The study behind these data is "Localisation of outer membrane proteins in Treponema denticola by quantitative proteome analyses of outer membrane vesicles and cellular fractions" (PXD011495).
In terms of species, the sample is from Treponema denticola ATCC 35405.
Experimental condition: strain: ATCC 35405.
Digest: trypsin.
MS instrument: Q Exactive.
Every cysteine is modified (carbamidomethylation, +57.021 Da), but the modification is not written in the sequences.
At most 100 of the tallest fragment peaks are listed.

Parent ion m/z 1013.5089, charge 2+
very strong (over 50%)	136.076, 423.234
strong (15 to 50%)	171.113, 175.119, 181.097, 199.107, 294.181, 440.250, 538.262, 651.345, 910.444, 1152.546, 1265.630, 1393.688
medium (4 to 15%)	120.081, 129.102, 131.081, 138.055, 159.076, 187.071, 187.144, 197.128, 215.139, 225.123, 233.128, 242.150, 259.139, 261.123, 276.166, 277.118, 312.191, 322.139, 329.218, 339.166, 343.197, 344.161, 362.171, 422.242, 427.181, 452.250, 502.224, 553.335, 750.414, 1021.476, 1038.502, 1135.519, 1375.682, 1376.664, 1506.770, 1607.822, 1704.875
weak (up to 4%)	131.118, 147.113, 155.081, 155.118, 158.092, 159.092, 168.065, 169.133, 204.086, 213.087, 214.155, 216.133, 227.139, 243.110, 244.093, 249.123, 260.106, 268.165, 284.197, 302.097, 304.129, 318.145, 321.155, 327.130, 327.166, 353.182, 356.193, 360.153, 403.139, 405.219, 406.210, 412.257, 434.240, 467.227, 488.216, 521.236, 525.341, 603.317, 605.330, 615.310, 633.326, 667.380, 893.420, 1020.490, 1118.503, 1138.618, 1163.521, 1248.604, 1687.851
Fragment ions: imm. F (120.081), a2 (131.081), imm. Y (136.076), y1-NH3 (158.092), b2 (159.076), internal PT-CO (171.113), y1 (175.119), internal PT-H2O (181.097), internal TL-CO (187.144), internal TL-H2O (197.128), internal PT (199.107), internal LQ-CO (214.155), internal TL (215.139), internal YP-CO (233.128), internal LQ (242.150), internal NQ (243.110), internal FT (249.123), y2-NH3 (259.139), internal CV (260.106), internal YP (261.123), y2 (276.166), internal PTL-H2O (294.181), b3-H2O (304.129), internal PTL (312.191), b3 (322.139), internal TLQ (343.197), internal YPT-H2O (344.161), internal QLN (356.193), internal YPT (362.171), internal NQC (403.139), y3-H2O (405.219), y3-NH3 (406.210), y3 (423.234), internal PTLQ (440.250), internal CVLD (488.216), b5-H2O (502.224), y4-NH3 (521.236), y4 (538.262), internal PTLQL (553.335), a6 (605.330), b6-H2O (615.310), b6 (633.326), y5 (651.345), internal PTLQLN (667.380), y6 (750.414), y7-NH3 (893.420), y7 (910.444), y8-H2O (1020.490), y8-NH3 (1021.476), y8 (1038.502), y9-NH3 (1135.519), y9 (1152.546), y10-NH3 (1248.604), y10 (1265.630), y11-NH3 (1376.664), y11 (1393.688), y12 (1506.770), y13 (1607.822), y14-NH3 (1687.851), y14 (1704.875)
Candidate: SAYPTLQLNQCVLDFTR, probability 99%
Molecular formula: C89H140N24O28S
Share of listed intensity explained: 84%
Bond coverage: 15 of 16
Source protein: TldD/PmbA family protein (TDE_1292, Q73N63)
Location: 134-150
Order not shown by the fragments: S1-A2